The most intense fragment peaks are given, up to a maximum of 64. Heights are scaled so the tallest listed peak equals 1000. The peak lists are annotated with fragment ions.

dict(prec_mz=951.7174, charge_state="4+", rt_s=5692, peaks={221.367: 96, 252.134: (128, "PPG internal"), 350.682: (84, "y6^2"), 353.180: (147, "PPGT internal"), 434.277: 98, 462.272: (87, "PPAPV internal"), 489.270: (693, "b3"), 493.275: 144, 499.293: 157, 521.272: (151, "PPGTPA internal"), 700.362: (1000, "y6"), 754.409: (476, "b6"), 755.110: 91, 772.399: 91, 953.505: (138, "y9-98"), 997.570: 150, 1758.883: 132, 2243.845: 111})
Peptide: [+229.1629]-GAMPPAPVPPGTPAPPGPATM[+15.9949]MPDGTLGLT[+79.9663]PPTTER via the M+1 peak [0.55]

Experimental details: The biological source of the sample is Mus musculus. Sample details: method: TMT labelled, phosphopeptide enrichment, LC-MS/MS. Protease used: trypsin. Ions fragmented via HCD.